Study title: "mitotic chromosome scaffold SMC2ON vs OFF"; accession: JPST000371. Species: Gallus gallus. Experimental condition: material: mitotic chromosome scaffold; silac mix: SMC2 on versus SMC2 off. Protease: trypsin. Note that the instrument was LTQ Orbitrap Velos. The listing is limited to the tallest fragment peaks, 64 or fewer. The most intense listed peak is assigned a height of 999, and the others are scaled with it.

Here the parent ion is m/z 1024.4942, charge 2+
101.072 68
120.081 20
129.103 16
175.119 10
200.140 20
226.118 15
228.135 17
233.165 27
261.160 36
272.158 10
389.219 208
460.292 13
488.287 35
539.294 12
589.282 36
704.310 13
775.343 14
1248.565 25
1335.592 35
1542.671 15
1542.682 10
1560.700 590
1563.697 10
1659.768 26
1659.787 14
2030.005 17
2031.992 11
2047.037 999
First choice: FLQVPQSGSSELADSTESR[+10.0083]
Conf.: very high
Mods: a heavy SILAC label on R19
Mass error: +0.2 ppm
Matched intensity: 52%
Cleavages seen: 9 of 18
Source protein: SON DNA and RNA binding protein (SON, A0A8V0YE42)
Species: Gallus gallus
Neutral mass: 2046.974 Da
Order not fixed by the main ion series: F1-L2, P5-Q6, G8-L12, S15-E17, S18-R19
Peak annotations: Q immonium at 101.072, F immonium at 120.081, internal QV-CO at 200.140, internal PQ at 226.118, internal QV at 228.135, a2 at 233.165, b2 at 261.160, y2 at 272.158, b3 at 389.219, a4 at 460.292, b4 at 488.287, y5 at 589.282, y6 at 704.310, y7 at 775.343, y12 at 1248.565, y13 at 1335.592, y15-H2O at 1542.682, y15 at 1560.700, y16 at 1659.768